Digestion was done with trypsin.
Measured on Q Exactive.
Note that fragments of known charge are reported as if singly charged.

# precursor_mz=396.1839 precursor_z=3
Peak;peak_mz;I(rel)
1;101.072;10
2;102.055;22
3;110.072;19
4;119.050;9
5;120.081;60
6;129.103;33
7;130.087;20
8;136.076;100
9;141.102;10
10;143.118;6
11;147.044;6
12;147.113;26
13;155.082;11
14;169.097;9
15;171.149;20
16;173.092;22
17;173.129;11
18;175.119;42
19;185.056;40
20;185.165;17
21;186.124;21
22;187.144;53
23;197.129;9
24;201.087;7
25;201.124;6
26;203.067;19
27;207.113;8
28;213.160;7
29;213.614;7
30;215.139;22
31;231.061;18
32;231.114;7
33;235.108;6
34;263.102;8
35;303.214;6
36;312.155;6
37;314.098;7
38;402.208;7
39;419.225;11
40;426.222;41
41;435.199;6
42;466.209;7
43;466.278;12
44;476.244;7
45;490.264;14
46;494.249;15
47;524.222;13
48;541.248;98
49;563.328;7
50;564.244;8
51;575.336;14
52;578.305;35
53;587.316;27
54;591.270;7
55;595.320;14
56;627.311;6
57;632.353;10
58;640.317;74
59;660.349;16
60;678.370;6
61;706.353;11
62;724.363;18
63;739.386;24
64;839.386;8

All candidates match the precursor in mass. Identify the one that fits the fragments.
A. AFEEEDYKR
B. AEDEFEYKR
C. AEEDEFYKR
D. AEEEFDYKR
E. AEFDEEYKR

Answer: E
The counts of b and y ions that match are 4 for A, 5 for B, 4 for C, 4 for D and 7 for E.

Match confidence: secure
Assignments: 175.119 -> y1 | 303.214 -> y2 | 466.278 -> y3 | 595.320 -> y4 | 724.363 -> y5 | 839.386 -> y6 | 201.087 -> b2 | 706.353 -> y5-H2O | 173.092 -> a2 | 102.055 -> imm(E) | 120.081 -> imm(F) | 136.076 -> imm(Y)